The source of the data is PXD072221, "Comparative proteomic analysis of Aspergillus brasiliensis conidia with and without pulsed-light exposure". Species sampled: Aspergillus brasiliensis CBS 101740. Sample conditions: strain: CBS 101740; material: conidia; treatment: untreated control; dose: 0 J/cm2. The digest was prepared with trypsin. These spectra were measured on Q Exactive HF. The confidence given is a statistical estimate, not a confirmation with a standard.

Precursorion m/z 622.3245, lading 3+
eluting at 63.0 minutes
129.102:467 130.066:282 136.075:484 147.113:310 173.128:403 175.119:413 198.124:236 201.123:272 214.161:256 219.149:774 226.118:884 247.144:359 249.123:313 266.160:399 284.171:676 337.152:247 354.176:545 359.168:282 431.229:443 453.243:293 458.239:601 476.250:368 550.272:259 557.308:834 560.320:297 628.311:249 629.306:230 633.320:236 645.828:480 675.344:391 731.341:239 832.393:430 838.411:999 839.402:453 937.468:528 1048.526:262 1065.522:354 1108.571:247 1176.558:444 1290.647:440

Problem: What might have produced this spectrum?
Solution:
  QTFVVPQQVYDLYHK (prob. 0.99)

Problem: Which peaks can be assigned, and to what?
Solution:
mz,ion
129.102,y1-H2O
136.075,Y immonium
147.113,y1
198.124,PQ-CO internal
219.149,FV-CO internal
226.118,PQ internal
247.144,FV internal
249.123,TF internal
266.160,y2-H2O
284.171,y2
354.176,PQQ internal
359.168,b3-H2O
453.243,VPQQ internal
458.239,b4-H2O
476.250,b4
557.308,b5-H2O
560.320,y4
645.828,y10^2
675.344,y5
838.411,y6
937.468,y7
1065.522,y8
1176.558,y9-NH3
1290.647,y10

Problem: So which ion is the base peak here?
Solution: m/z 838.411 is y6: the last 6 residues (YDLYHK), charge 1+.

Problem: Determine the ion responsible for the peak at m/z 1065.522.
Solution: m/z 1065.522 is identified as y8, representing the last 8 residues (QVYDLYHK), charge 1+.

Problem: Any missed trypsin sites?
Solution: It has none.

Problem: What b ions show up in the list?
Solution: b4.